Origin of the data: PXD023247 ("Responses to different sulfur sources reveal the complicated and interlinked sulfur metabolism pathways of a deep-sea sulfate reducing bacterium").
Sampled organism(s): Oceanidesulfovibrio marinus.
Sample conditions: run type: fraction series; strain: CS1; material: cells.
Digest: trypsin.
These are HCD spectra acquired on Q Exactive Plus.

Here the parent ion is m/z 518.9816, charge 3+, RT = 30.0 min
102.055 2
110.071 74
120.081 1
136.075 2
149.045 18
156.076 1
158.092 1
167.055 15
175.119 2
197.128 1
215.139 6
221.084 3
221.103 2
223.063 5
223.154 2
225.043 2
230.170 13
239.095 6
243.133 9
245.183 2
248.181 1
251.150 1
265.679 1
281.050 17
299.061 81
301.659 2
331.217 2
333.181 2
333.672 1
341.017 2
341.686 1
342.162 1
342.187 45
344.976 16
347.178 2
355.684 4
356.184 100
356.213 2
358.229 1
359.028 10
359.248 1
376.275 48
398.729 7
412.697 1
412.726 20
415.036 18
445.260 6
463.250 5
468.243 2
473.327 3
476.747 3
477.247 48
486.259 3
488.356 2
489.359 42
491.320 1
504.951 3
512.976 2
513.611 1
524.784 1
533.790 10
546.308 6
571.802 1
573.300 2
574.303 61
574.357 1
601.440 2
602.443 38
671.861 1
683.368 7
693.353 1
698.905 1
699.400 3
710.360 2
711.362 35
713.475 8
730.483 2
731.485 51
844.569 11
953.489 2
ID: [TMT6plex]-TNEHIELLK[TMT6plex]
Reliability: 99%
Mods: a TMT 6/10/11-plex tag on the N-terminus and a TMT 6/10/11-plex tag on K9
Calculated monoisotopic mass: 1553.9183 Da
Precursor mass error: +3.0 ppm
Intensity explained: 67%
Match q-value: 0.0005
Measured neutral mass: 1553.923 Da
Stretches of unproven order: none
Interpreted peaks: 376.275: y1; 489.359: y2; 245.183: y2++; 602.443: y3; 731.485: y4; 844.569: y5; 491.320: y6++; 331.217: b1; 445.260: b2; 574.303: b3; 711.362: b4; 356.184: b4++; 412.726: b5++; 953.489: b6; 477.247: b6++; 533.790: b7++; 359.248: y1-NH3; 713.475: y4-H2O; 693.353: b4-H2O; 347.178: b4-H2O++; 468.243: b6-H2O++; 524.784: b7-H2O++; 546.308: a3; 683.368: a4; 512.976: p-H2O+++; 215.139: internal-IE-CO; 223.154: internal-HI-CO; 243.133: internal-IE; 251.150: internal-HI; 102.055: imm(E); 110.071: imm(H); 230.170: cleaved tag